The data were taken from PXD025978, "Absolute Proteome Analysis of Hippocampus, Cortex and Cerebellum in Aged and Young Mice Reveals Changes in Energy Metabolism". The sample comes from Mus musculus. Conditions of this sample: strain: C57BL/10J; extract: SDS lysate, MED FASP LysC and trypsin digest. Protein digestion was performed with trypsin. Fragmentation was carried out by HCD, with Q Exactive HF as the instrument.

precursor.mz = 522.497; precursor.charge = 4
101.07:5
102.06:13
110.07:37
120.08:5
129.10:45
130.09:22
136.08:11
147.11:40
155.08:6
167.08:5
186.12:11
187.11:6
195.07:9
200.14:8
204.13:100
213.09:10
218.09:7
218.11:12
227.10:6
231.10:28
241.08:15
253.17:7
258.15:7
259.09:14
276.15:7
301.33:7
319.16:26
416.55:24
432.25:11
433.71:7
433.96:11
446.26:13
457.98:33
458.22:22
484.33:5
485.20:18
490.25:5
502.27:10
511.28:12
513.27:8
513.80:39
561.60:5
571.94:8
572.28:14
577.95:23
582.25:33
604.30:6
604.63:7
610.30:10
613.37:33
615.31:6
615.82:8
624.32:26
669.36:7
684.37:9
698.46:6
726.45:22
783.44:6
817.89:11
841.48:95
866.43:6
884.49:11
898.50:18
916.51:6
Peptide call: EEPPGSQDPEHTVTHGLEK
Assignment confidence: 0.99
Modified residues: none | Molecular formula: C88H135N25O34 | Monoisotopic mass: 2085.9603 Da | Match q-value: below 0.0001 | Protein: NudC domain-containing protein 3 (Nudcd3, Q8R1N4) | Location: 132-150 | Protein's organism: Mus musculus | Order not shown by the fragments: G5-D8, P9-E10, T14-H15, G16-L17
Ions assigned: 147.11: y1 | 276.15: y2 | 446.26: y4 | 684.37: y6 | 783.44: y7 | 884.49: y8 | 511.28: y9²⁺ | 624.32: y11²⁺ | 416.55: y11³⁺ | 817.89: y15²⁺ | 577.95: y16³⁺ | 433.71: y16⁴⁺ | 610.30: y17³⁺ | 457.98: y17⁴⁺ | 259.09: b2 | 129.10: y1-H2O | 130.09: y1-NH3 | 258.15: y2-H2O | 502.27: y9-H2O²⁺ | 615.31: y11-H2O²⁺ | 241.08: b2-H2O | 102.06: a1 | 231.10: a2 | 485.20: int PGSQD | 582.25: int PPGSQD | 101.07: immonium Q | 110.07: immonium H | 433.96: y16⁴⁺+i | 458.22: y17⁴⁺+i | 615.82: y11-H2O²⁺+i
Looks chimeric with: IRTIELDGK (2+, m/z 522.81): 204.13: y2 | 319.16: y3 | 432.25: y4 | 484.33: b4 | 613.37: b5 | 726.45: b6 | 841.48: b7 | 898.50: b8